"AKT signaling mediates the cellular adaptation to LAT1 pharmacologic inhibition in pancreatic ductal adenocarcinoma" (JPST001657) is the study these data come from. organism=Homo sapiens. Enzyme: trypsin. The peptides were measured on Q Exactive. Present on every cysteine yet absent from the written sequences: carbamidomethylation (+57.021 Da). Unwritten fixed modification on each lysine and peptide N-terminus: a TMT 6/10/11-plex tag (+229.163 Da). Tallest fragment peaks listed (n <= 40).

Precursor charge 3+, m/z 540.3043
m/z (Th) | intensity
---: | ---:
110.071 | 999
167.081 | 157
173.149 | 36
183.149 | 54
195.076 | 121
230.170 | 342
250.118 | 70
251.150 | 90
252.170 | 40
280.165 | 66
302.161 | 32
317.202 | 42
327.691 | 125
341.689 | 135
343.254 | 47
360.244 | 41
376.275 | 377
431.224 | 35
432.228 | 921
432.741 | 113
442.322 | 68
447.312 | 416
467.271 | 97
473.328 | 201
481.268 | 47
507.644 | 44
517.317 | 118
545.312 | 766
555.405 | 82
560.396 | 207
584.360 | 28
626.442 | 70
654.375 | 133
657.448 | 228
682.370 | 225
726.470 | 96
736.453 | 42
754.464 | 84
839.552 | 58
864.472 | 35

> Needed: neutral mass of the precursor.
1617.891 Da. Working: subtract the proton mass 1.00728 from the m/z, then multiply by 3.

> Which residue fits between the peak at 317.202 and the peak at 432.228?
Gap of 115.026 observed, consistent with residue mass 115.027 for aspartate (D).

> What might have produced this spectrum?
SDLHIS[+79.9663]PLAK
Certainty: 99%

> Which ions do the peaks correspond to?
110.071 -> H immonium, 432.228 -> b2, 545.312 -> b3, 447.312 -> y2, 376.275 -> y1, 230.170 -> cleaved tag, 657.448 -> y4, 682.370 -> b4, 560.396 -> y3, 341.689 -> b4^2+, 654.375 -> a4, 517.317 -> a3, 432.741 -> b6-H3PO4^2+, 726.470 -> y5-H3PO4, 251.150 -> internal-LH, 839.552 -> y6-H3PO4, 481.268 -> b7-H3PO4^2+, 507.644 -> precursor-H3PO4^3+, 317.202 -> b1, 864.472 -> b6-H3PO4

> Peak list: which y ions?
y1, y2, y3 and y4.

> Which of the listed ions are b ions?
b1, b2, b3 and b4.

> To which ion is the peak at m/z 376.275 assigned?
Ion y1 is the peak at m/z 376.275: the last residue (K), charge 1+.

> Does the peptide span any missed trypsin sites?
The peptide contains none.